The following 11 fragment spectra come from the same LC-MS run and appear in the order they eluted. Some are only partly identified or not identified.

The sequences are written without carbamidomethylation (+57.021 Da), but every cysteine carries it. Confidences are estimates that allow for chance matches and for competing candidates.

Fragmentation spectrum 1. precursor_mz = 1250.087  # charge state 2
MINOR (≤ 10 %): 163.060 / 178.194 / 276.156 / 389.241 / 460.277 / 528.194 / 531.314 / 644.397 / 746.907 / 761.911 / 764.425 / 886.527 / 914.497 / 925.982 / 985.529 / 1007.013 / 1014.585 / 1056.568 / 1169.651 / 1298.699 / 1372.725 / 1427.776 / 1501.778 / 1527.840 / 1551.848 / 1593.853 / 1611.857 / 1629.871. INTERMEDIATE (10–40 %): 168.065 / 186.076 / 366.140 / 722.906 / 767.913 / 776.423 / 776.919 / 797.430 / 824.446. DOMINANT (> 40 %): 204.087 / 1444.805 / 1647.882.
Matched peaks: HexNAc-2H2O at 168.07; HexNAc-H2O at 186.08; HexNAc at 204.09; y2 at 276.16; HexHexNAc at 366.14; y3 at 389.24; y4 at 460.28; Hex2HexNAc at 528.19; y5 at 531.31; y6 at 644.40; Y0²⁺ at 722.91; Y1²⁺ at 824.45; y8 at 886.53; b8 at 914.50; Y2²⁺ at 925.98; b9 at 985.53; Y3²⁺ at 1007.01; y9 at 1014.59; b10 at 1056.57; b11 at 1169.65; b12 at 1298.70; Y0 at 1444.81; Y1 at 1647.88
Putative peptide: N[Glycan:HexNAc2Hex4]STKQEILAALEK
Estimated confidence: probable
Alternative assignments: none

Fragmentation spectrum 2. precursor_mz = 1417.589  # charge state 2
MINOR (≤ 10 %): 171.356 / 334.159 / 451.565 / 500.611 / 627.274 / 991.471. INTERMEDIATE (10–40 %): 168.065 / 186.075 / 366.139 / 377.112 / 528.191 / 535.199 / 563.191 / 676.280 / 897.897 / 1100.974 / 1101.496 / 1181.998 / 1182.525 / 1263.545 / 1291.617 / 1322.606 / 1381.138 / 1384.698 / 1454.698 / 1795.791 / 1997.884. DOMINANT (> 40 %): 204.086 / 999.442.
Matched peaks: HexNAc-2H2O at 168.07; HexNAc-H2O at 186.08; HexNAc at 204.09; HexHexNAc at 366.14; b3 at 377.11; Hex2HexNAc at 528.19; a4 at 535.20; b4 at 563.19; b5 at 676.28; Y0²⁺ at 897.90; Y1²⁺ at 999.44; Y2²⁺ at 1100.97; y10-H2O at 1101.50; Y3²⁺ at 1182.00; Y1 at 1997.88
Putative peptide: TCDWLPKPNMSASCK carrying about 1038 Da of N-glycan of unsettled composition, taking the precursor as the M+1 isotope peak
Estimated confidence: probable
Alternative assignments: none

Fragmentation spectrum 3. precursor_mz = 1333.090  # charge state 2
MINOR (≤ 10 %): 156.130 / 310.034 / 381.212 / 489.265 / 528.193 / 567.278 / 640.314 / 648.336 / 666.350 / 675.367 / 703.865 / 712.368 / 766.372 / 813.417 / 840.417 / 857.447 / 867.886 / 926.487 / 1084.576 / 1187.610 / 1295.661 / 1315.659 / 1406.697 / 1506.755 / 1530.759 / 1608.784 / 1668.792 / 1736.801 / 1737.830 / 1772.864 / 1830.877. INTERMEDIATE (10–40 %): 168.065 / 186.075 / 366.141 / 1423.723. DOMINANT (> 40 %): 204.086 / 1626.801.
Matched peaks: HexNAc-2H2O at 168.07; HexNAc-H2O at 186.08; HexNAc at 204.09; HexHexNAc at 366.14; y3 at 381.21; Hex2HexNAc at 528.19; y5 at 567.28; y12²⁺ at 648.34; y6 at 666.35; Y0²⁺ at 712.37; y7 at 813.42; b9-NH3 at 840.42; b9 at 857.45; y8 at 926.49; y10 at 1084.58; y12 at 1295.66; Y0 at 1423.72; Y1 at 1626.80; Y1+Fuc at 1772.86
Putative peptide: AGPN[Glycan:HexNAc3Hex3Fuc1]GTLFVADAYK
Estimated confidence: probable
Alternative assignments: none

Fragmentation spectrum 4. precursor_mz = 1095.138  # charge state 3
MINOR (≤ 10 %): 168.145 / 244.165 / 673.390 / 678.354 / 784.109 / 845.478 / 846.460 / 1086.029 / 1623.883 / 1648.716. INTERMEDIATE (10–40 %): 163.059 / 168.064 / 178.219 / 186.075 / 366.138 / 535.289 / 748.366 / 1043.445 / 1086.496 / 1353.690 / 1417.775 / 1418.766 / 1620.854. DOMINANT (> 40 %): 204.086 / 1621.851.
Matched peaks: HexNAc-2H2O at 168.06; HexNAc-H2O at 186.08; HexNAc at 204.09; y2 at 244.17; HexHexNAc at 366.14; y6 at 673.39; y8 at 845.48; Y0 at 1417.78; Y0 M+1 at 1418.77; Y1 at 1620.85; Y1 M+1 at 1621.85
Putative peptide: N[Glycan:HexNAc2Hex9]LTLMATTSQLPK isolated at M+1
Estimated confidence: probable
Alternative assignments: none

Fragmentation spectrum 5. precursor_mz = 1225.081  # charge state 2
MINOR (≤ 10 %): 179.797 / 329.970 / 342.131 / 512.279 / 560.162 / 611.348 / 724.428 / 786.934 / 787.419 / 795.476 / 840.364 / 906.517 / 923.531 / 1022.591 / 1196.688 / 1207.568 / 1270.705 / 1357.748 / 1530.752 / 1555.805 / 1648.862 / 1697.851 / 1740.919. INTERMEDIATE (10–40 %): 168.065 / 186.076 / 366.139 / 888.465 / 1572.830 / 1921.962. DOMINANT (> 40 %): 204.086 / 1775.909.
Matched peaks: HexNAc-2H2O at 168.07; HexNAc-H2O at 186.08; HexNAc at 204.09; HexHexNAc at 366.14; y4 at 512.28; y5 at 611.35; y6 at 724.43; y7 at 795.48; Y1²⁺ at 888.47; y8 at 923.53; y9 at 1022.59; y11 at 1270.71; y12 at 1357.75; Y0 at 1572.83; Y1 at 1775.91; Y1+Fuc at 1921.96
Putative peptide: TN[Glycan:HexNAc2Hex2Fuc1]STFVQALVEHVK
Estimated confidence: probable
Alternative assignments: none

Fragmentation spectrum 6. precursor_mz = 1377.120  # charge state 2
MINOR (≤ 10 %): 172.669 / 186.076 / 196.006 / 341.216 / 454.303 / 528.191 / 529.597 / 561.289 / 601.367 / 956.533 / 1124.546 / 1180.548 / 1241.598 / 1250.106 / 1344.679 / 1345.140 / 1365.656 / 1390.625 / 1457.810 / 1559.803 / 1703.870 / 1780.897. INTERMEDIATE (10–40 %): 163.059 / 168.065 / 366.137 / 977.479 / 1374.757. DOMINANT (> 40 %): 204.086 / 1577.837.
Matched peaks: HexNAc-2H2O at 168.07; HexNAc-H2O at 186.08; HexNAc at 204.09; b3 at 341.22; HexHexNAc at 366.14; b4 at 454.30; Hex2HexNAc at 528.19; b5 at 601.37; Y0 at 1374.76; Y1 at 1577.84; Y2 at 1780.90
Putative peptide: LVQLFPN[Glycan:HexNAc2Hex6]DTSLK
Estimated confidence: probable
Alternative assignments: none

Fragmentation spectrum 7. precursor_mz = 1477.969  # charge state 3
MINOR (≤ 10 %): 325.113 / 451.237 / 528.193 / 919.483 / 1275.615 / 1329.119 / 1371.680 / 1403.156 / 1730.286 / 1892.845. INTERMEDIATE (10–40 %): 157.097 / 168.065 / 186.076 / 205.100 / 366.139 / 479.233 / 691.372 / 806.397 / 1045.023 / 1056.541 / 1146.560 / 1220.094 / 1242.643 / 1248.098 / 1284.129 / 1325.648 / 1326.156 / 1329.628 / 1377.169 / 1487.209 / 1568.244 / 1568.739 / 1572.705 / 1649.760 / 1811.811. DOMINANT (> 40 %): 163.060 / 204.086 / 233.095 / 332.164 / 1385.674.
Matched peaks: HexNAc-2H2O at 168.07; HexNAc-H2O at 186.08; HexNAc at 204.09; a2 at 205.10; b2 at 233.10; b3 at 332.16; HexHexNAc at 366.14; y8-H2O²⁺ at 451.24; b4 at 479.23; Hex2HexNAc at 528.19; y6 at 691.37; b7 at 806.40; y8 at 919.48; y18²⁺ at 1045.02; y9 at 1056.54; y11 at 1242.64; Y0²⁺ at 1284.13; y12 at 1371.68; Y1²⁺ at 1385.67; Y2²⁺ at 1487.21; Y3²⁺ at 1568.24; Y3²⁺ M+1 at 1568.74; Y5²⁺ at 1730.29
Putative peptide: TMVFPVMYLN[Glycan:HexNAc2Hex9]ESVHIDKETASR
Estimated confidence: probable
Alternative assignments: none

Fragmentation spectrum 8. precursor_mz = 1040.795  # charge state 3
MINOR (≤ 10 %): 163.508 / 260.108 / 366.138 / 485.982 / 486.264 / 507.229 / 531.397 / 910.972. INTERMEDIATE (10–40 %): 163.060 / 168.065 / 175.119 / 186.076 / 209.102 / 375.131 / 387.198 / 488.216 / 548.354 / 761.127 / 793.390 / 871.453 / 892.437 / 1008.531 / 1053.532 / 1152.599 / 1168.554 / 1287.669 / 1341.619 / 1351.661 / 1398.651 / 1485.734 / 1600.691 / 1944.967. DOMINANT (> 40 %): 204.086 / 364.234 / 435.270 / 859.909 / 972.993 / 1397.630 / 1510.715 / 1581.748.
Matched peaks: HexNAc-2H2O at 168.07; y1 at 175.12; HexNAc-H2O at 186.08; HexNAc at 204.09; internal-HA at 209.10; b3 at 364.23; HexHexNAc at 366.14; b4 at 435.27; b5 at 548.35; Y0²⁺ at 871.45; Y1²⁺ at 972.99; b11 at 1152.60; Y1 at 1944.97
Putative peptide: LLHALGGDDFLGMLN[Glycan:HexNAc2Hex6]R
Estimated confidence: probable
Alternative assignments: none

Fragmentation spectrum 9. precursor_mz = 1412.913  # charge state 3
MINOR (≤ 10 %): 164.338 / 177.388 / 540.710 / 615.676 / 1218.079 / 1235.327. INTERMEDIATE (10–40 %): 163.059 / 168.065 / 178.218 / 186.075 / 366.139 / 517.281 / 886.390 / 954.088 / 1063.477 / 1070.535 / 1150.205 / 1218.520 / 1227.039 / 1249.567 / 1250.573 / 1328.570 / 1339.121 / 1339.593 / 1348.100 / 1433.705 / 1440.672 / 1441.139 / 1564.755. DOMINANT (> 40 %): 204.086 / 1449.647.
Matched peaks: HexNAc-2H2O at 168.07; HexNAc-H2O at 186.08; HexNAc at 204.09; HexHexNAc at 366.14; y4 at 517.28; y8 at 1063.48; b20²⁺ at 1218.52; y20²⁺ at 1227.04; y9 at 1249.57; y9 M+1 at 1250.57; Y0²⁺ at 1348.10; y11 at 1433.71; Y1²⁺ at 1449.65; y12 at 1564.76
Putative peptide: ELPGVCN[Glycan:HexNAc2Hex7]ETMMALWEECKPCLK isolated at M+1
Estimated confidence: probable
Alternative assignments: none

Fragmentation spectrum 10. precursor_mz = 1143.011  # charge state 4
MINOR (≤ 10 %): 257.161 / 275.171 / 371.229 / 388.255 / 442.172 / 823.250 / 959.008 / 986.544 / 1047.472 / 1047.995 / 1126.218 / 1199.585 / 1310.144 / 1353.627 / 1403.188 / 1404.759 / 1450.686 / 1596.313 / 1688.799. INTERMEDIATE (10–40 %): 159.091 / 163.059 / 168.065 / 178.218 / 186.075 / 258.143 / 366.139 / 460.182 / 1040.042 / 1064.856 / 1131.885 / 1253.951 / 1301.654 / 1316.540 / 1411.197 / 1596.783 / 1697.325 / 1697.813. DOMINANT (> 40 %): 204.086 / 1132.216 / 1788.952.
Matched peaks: none
Putative peptide: not identified

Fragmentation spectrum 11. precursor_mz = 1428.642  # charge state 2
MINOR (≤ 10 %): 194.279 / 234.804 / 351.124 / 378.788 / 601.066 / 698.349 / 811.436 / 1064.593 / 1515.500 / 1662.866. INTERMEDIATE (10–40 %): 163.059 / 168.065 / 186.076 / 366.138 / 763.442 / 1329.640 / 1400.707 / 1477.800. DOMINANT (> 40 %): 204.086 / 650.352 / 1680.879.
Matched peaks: HexNAc-2H2O at 168.07; HexNAc-H2O at 186.08; HexNAc at 204.09; HexHexNAc at 366.14; y6 at 650.35; b6-NH3 at 698.35; y7 at 763.44; b7-NH3 at 811.44; y10 at 1064.59; Y0 at 1477.80; Y1 at 1680.88
Putative peptide: LN[Glycan:HexNAc2Hex6]WTSLLPASFTK
Estimated confidence: probable
Alternative assignments: none

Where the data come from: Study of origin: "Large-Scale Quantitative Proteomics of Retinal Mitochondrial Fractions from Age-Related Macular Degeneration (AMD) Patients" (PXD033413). The sample was prepared from Homo sapiens. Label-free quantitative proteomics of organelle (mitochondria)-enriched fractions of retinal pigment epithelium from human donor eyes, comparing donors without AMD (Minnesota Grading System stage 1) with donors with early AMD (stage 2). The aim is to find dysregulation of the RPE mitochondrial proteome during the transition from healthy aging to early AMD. Proteins were subjected to digestion with trypsin. These spectra were measured on Orbitrap Fusion Lumos.